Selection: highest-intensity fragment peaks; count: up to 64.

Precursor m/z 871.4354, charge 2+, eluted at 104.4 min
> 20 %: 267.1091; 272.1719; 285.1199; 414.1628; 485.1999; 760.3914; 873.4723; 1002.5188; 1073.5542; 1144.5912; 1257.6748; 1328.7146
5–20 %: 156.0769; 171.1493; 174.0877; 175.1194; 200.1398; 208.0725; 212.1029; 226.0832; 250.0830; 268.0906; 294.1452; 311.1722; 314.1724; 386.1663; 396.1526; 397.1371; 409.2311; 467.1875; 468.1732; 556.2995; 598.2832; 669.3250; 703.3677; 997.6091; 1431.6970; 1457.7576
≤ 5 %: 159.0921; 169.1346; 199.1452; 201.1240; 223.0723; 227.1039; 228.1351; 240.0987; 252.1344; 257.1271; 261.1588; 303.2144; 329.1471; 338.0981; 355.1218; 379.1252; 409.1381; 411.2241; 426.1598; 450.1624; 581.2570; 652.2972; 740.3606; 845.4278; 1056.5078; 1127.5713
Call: (ac)-NQEAIAAEIGFFHPR
Posterior probability: 50%
Not ruled out: another sequence or form - 50%
Peak identities: y1 = 175.1194; a2 = 257.1271; b2-H2O = 267.1091; b2-NH3 = 268.0906; y2 = 272.1719; b2 = 285.1199; int EAI = 314.1724; int QEA = 329.1471; a3 = 386.1663; b3-H2O = 396.1526; b3-NH3 = 397.1371; y3 = 409.2311; b3 = 414.1628; b4-H2O = 467.1875; b4-NH3 = 468.1732; b4 = 485.1999; y4 = 556.2995; b5-NH3 = 581.2570; b5 = 598.2832; b6-NH3 = 652.2972; b6 = 669.3250; y5 = 703.3677; b7 = 740.3606; y6 = 760.3914; y7 = 873.4723; y8 = 1002.5188; y9 = 1073.5542; y10-NH3 = 1127.5713; y10 = 1144.5912; y11 = 1257.6748; y12 = 1328.7146; y13 = 1457.7576

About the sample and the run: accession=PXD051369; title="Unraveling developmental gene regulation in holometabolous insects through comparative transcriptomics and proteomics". Sample organism: Bombyx mori. Cleaved with trypsin. Run on Orbitrap Exploris 480, fragmented with HCD.